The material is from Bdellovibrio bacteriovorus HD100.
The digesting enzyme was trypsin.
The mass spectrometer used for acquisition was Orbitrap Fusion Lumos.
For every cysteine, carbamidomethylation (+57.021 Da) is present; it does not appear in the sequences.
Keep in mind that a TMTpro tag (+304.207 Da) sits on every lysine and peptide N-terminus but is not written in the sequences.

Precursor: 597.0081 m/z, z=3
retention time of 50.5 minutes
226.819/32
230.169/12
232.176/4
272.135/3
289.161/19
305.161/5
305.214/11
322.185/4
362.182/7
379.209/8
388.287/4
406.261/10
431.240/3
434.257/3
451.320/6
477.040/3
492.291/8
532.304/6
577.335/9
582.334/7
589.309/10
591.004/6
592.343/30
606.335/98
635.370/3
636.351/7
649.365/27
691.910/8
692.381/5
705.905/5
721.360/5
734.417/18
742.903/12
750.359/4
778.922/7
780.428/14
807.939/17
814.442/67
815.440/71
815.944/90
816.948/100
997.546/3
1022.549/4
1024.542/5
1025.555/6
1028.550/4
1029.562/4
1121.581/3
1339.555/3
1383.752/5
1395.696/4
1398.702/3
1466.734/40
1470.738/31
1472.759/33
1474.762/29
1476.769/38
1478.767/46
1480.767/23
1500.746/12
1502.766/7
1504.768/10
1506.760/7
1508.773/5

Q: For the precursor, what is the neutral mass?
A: 1788.002 Da [(m/z − 1.00728) × 3].

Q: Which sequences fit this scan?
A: TTEKDNLGFR - 0.99

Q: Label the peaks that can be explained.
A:
305.161	y2-NH3
305.214	tag ion
322.185	y2
362.182	y3-NH3
379.209	y3
406.261	b1
492.291	y4
577.335	y7++
589.309	y5-NH3
591.004	precursor-H2O+++
592.343	b5++
606.335	y5
636.351	b3
649.365	b6++
692.381	y9++
705.905	b7++
721.360	y6
734.417	b8++
1383.752	y9